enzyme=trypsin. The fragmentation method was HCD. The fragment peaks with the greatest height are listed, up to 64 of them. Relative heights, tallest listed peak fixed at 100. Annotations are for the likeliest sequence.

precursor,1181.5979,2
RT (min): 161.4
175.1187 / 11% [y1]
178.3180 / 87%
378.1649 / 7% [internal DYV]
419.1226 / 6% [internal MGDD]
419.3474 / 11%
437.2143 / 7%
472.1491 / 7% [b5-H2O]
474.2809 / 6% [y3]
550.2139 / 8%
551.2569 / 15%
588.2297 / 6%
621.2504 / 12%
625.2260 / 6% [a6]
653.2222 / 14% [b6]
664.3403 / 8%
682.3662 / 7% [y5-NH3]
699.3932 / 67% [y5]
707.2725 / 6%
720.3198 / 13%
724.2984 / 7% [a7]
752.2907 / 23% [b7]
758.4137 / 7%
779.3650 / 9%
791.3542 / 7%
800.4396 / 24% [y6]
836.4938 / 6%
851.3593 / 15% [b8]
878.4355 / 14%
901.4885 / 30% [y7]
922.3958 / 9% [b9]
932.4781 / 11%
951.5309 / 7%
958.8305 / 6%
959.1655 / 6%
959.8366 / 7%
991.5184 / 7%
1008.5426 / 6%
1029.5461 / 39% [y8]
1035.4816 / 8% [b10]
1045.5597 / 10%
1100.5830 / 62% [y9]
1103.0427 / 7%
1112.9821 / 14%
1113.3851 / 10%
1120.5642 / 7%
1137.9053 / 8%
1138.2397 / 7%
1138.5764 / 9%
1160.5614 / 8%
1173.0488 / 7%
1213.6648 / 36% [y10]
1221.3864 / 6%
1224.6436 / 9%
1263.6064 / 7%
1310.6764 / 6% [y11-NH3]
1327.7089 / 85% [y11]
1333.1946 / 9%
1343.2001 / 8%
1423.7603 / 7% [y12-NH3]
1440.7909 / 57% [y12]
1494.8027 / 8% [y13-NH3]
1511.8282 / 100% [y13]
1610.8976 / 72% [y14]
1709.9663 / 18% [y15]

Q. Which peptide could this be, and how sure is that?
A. AMGDDYVVALNLAQTTPQWLR 99%

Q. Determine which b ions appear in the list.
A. b6, b7, b8, b9 and b10.

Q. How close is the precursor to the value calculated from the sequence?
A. Expected m/z 1181.5966; deviation +1.1 ppm.

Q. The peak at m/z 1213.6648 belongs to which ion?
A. That's y10 at m/z 1213.6648, in other words the last 10 residues (LAQTTPQWLR), charge 1+.